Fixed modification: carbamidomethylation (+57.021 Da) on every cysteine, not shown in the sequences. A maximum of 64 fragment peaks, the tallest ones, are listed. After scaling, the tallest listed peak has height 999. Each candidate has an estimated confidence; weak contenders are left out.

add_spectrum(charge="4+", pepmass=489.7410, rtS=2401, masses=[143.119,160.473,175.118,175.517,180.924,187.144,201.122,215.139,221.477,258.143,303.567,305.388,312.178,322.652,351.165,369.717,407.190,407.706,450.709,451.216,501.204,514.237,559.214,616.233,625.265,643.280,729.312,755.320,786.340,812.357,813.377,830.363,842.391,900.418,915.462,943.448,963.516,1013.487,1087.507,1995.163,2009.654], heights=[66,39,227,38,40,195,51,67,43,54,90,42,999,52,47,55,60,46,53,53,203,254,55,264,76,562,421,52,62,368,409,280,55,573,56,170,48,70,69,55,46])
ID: IGGDRN(+0.98)DITLSGLESDHR [strong, 90%]
Elemental formula: C79H130N26O32; Share of listed intensity explained: 67%; Bond coverage: 9 of 17; Taxon: Homo sapiens; Residues whose order the peaks leave open: I1-D7, G12-L13, S15-D16
Annotated peaks: 143.119 [a2], 175.118 [y1], 187.144 [internal IT-CO], 201.122 [internal LS], 215.139 [internal IT], 258.143 [internal LSG], 312.178 [y2], 407.190 [y7++], 450.709 [y8++], 514.237 [y4], 625.265 [y5-H2O], 643.280 [y5], 729.312 [b7], 813.377 [y7], 842.391 [b8], 900.418 [y8], 943.448 [b9], 1013.487 [y9]

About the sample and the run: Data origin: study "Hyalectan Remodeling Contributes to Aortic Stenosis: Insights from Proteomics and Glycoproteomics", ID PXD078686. The sample was prepared from Homo sapiens. Conditions of this sample: material: aortic valve leaflet; extract: 4 M guanidine hydrochloride extract (core matrisome), deglycosylated. Proteins were cut into peptides with trypsin. Spectra were acquired by HCD fragmentation; the instrument was Q Exactive HF.